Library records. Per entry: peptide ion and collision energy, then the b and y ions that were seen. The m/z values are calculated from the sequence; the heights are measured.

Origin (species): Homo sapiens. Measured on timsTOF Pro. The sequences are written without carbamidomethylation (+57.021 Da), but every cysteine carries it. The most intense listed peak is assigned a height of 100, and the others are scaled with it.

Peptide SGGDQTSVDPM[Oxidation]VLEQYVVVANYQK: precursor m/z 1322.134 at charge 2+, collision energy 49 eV
275.171	99	y2
438.235	65	y3
546.215	77	b6
552.278	72	y4
623.315	62	y5
633.247	56	b7
722.383	14	y6
732.316	47	b8
821.452	66	y7
847.343	100	b9
920.520	45	y8
1083.583	50	y9
1190.499	11	b12
1303.583	30	b13

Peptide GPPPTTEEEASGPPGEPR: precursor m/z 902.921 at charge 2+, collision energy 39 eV
272.172	48	y2
551.282	64	b6
652.341	24	y6
680.325	62	b7
709.363	62	y7
867.432	34	y9
938.410	100	b9
1009.447	55	b10
1250.554	22	b13
1533.670	10	b16
1553.708	10	y15

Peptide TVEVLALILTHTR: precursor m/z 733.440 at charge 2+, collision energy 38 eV
201.123	28	b2
276.167	23	y2
330.166	68	b3
413.226	37	y3
429.234	41	b4
514.273	40	y4
542.318	34	b5
613.356	54	b6
627.357	74	y5
726.440	17	b7
740.441	100	y6
839.524	19	b8
853.525	47	y7
924.562	60	y8
1037.647	28	y9
1136.715	13	y10
1265.758	19	y11
1291.762	5	b12

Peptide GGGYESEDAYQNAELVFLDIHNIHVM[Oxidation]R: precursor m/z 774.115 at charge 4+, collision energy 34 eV
322.154	10	y2
335.135	15	b4
421.223	9	y3
461.737	40	y7++
464.178	28	b5
518.279	47	y8++
551.210	13	b6
558.282	38	y4
575.793	34	y9++
632.335	41	y10++
671.366	15	y5
680.252	18	b7
705.869	100	y11++
755.403	30	y12++
785.409	32	y6
795.279	10	b8
811.945	41	y13++
866.316	19	b9
876.467	24	y14++
911.985	28	y15++
922.468	17	y7
969.007	4	y16++
1029.380	15	b10
1033.036	4	y17++
1035.552	7	y8
1114.568	13	y18++
1150.086	10	y19++
1150.579	19	y9
1157.438	15	b11
1207.600	18	y20++
1263.663	11	y10
1271.481	4	b12
1272.121	15	y21++
1342.518	18	b13
1410.731	13	y11

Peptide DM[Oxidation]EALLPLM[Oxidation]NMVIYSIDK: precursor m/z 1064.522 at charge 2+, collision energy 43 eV
263.070	41	b2
392.112	16	b3
462.256	11	y4
463.149	31	b4
576.233	56	b5
625.319	37	y5
689.317	100	b6
738.403	7	y6
786.370	12	b7
837.472	18	y7
1046.490	12	b9
1439.727	8	y12
1552.811	23	y13

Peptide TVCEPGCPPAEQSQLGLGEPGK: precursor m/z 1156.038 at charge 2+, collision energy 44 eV
430.230	63	y4
487.251	59	y5
490.197	94	b4
657.357	81	y7
770.441	86	y8
804.302	100	b7
1069.444	49	b10
1242.632	36	y12
1507.775	19	y15

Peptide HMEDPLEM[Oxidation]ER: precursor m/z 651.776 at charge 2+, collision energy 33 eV
269.107	51	b2
304.162	24	y2
398.149	21	b3
451.197	11	y3
513.176	100	b4
693.324	16	y5
723.313	34	b6
790.376	47	y6
852.356	20	b7
905.403	18	y7
999.391	3	b8
1034.446	11	y8
1165.486	21	y9

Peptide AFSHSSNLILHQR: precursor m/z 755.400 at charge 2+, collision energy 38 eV
303.178	29	y2
306.145	43	b3
443.204	54	b4
530.236	61	b5
553.320	100	y4
666.405	43	y5
731.311	10	b7
779.489	21	y6
957.479	62	b9
980.564	38	y8
1067.596	27	y9
1204.655	33	y10

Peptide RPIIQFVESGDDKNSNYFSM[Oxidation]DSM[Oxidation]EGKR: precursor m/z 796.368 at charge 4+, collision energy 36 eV
360.235	37	y3
367.245	52	b3
378.232	64	b6++
427.766	52	b7++
480.329	52	b4
489.278	47	y4
492.287	74	b8++
536.724	72	y9++
608.388	78	b5
636.313	24	y5
723.345	43	y6
755.456	58	b6
792.327	25	y13++
800.410	100	b14++
849.348	36	y14++
854.525	55	b7
900.947	67	b16++
913.396	58	y15++
982.479	31	b17++
983.567	30	b8
985.408	71	y8
1056.933	39	y18++
1072.440	24	y9
1100.449	21	y19++
1164.971	24	y20++

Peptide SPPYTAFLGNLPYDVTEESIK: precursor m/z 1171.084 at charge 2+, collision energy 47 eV
282.145	93	b3
445.208	42	b4
476.271	72	y4
546.256	22	b5
605.314	22	y5
617.293	69	b6
706.362	53	y6
764.361	71	b7
805.430	41	y7
877.445	80	b8
920.457	44	y8
934.467	100	b9
1048.510	40	b10
1083.521	13	y9
1161.594	71	b11
1180.573	40	y10
1293.657	42	y11
1407.700	31	y12
1464.722	22	y13
1577.806	23	y14
1635.805	24	b15

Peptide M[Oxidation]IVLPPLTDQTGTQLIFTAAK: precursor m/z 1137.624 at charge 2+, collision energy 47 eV
261.127	33	b2
289.187	36	y3
360.195	100	b3
390.235	29	y4
473.279	49	b4
537.303	32	y5
570.332	24	b5
650.387	14	y6
763.471	27	y7
780.469	23	b7
891.530	25	y8
1225.650	11	b11
1278.705	23	y12
1494.780	27	y14
1704.917	5	y16

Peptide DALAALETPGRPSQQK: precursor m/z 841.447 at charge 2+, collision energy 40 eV
275.171	14	y2
300.155	76	b3
371.193	65	b4
403.230	16	y3
442.230	100	b5
490.262	12	y4
555.314	25	b6
587.315	30	y5
684.356	37	b7
743.416	16	y6
785.404	32	b8
800.437	8	y7
882.457	10	b9
897.490	63	y8
998.538	58	y9
1095.579	15	b11
1127.580	47	y10
1240.664	21	y11
1279.664	13	b13
1311.702	11	y12
1382.739	4	y13
1407.723	16	b14
1495.823	4	y14